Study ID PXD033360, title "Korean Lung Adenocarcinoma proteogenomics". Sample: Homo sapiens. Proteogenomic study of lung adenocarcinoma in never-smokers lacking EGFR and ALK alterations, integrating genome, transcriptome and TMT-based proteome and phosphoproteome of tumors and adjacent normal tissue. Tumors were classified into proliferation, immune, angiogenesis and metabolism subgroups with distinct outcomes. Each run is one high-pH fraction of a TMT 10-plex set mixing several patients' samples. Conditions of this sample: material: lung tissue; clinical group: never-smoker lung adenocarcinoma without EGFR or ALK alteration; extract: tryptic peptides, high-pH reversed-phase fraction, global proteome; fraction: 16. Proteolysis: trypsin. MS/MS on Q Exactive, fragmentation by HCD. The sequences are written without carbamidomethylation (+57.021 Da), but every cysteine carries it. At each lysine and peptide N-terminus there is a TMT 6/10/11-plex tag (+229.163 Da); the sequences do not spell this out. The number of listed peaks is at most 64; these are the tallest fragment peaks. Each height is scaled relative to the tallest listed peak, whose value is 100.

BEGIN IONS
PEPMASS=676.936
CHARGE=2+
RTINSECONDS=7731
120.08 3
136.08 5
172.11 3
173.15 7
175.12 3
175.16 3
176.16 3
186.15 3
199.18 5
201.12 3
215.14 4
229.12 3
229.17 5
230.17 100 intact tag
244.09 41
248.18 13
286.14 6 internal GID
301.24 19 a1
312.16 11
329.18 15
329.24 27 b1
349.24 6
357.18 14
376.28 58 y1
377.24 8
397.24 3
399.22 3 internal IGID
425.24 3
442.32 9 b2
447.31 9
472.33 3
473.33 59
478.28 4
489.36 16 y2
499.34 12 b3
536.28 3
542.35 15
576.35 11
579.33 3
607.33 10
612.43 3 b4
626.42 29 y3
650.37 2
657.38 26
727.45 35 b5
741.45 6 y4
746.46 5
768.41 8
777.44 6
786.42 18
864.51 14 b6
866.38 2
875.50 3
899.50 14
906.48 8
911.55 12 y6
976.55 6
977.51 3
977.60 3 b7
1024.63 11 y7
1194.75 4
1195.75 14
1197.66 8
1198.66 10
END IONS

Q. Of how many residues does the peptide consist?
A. Length: 8 residues.

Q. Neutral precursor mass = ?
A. Using (m/z − 1.00728) × 2, the mass is 1351.857 Da.

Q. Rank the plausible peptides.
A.
1. VIGIDHIK (0.99)

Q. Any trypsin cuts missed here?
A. No, none.